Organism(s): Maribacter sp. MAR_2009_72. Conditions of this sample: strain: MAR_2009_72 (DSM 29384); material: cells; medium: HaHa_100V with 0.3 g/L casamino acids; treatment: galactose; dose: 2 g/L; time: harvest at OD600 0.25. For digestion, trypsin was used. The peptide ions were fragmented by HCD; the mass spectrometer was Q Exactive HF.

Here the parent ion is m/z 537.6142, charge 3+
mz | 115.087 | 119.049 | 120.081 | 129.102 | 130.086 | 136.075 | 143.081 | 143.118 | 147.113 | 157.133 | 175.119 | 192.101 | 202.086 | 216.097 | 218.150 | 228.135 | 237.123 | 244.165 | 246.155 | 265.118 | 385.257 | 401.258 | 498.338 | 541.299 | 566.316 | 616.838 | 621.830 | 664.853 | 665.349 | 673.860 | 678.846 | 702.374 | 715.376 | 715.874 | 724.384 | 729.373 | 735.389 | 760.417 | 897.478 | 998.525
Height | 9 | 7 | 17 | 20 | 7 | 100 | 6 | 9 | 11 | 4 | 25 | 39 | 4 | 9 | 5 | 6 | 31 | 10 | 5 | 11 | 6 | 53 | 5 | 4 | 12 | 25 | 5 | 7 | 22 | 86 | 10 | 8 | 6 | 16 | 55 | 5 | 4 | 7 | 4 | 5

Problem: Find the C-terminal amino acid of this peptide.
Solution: That is arginine (R).

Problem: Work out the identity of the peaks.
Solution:
imm. Y	136.075
y11++	673.860
y12++	724.384
y6++	401.258
a2+	237.123
y10++	616.838
y1+	175.119
y11-NH3++	665.349
imm. F	120.081
y12-NH3++	715.874
y9++	566.316
b2+	265.118
internal TN	216.097
y11-H2O++	664.853
y3+	385.257
y12-H2O++	715.376
y4+	498.338

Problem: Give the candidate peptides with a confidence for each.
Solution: YTNTNTDFRLPIR
How sure: firm, 99%

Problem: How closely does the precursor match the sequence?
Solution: Theoretical m/z 537.6144; mass error -0.3 ppm.

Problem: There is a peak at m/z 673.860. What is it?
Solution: The ion y11++ gives the peak at m/z 673.860; it corresponds to the last 11 residues (NTNTDFRLPIR), charge 2+.

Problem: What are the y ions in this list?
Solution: y1, y3, y4, y6, y9, y10, y11 and y12.